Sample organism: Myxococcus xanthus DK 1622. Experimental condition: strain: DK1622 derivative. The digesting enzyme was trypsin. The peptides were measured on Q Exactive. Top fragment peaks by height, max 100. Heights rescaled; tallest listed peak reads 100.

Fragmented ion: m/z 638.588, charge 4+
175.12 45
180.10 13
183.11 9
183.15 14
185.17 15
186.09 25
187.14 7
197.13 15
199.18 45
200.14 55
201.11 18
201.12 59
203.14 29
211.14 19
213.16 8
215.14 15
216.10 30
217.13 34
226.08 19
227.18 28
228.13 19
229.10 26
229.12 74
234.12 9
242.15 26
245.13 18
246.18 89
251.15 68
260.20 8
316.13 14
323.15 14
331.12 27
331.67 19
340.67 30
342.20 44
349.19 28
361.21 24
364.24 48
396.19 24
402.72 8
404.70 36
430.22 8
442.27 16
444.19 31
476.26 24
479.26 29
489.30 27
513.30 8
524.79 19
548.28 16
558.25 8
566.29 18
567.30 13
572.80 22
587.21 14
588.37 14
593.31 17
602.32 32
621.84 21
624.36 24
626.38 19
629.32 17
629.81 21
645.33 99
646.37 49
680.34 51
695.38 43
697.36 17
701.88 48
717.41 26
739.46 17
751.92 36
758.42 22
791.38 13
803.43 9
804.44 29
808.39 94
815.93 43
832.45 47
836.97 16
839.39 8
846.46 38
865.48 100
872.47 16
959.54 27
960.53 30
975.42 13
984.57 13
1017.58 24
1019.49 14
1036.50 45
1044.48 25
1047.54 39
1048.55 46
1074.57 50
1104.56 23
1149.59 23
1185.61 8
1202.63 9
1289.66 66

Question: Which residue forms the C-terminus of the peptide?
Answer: The residue is lysine (K).

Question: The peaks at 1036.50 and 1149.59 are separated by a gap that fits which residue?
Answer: With a residue mass of 113.08, leucine or isoleucine (L/I) matches the gap of 113.09.

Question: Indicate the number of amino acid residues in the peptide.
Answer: It contains 22 residues.

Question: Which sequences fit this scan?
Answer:
1. LHIN(+0.98)SNQLDLISQDLEEVKDVK (0.98)

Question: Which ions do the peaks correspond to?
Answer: 183.11 [int. IS-H2O], 199.18 [int. LI-CO], 201.12 [int. IS], 216.10 [int. SQ], 227.18 [int. LI], 229.12 [int. IN(+0.98)], 242.15 [int. QL], 246.18 [y2], 251.15 [b2], 331.12 [int. SQD], 331.67 [b6-H2O(2+)], 340.67 [b6(2+)], 342.20 [int. LDL], 361.21 [y3], 364.24 [b3], 396.19 [b7-NH3(2+)], 404.70 [b7(2+)], 442.27 [int. LISQ], 479.26 [b4], 489.30 [y4], 548.28 [b5-H2O], 566.29 [b5], 588.37 [y5], 645.33 [y11(2+)], 680.34 [b6], 701.88 [y12(2+)], 717.41 [y6], 758.42 [y13(2+)], 808.39 [b7], 815.93 [y14(2+)], 846.46 [y7], 872.47 [y15(2+)], 959.54 [y8], 1019.49 [b9-NH3], 1036.50 [b9], 1074.57 [y9], 1149.59 [b10], 1185.61 [y10-NH3], 1202.63 [y10], 1289.66 [y11]

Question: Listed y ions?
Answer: y2, y3, y4, y5, y6, y7, y8, y9, y10, y11, y12, y13, y14 and y15.

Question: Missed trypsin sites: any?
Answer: Cleavage was missed after K19, for a total of 1.

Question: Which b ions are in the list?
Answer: b2, b3, b4, b5, b6, b7, b9 and b10.

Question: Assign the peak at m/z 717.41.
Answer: That's y6 at m/z 717.41, in other words the last 6 residues (EVKDVK), charge 1+.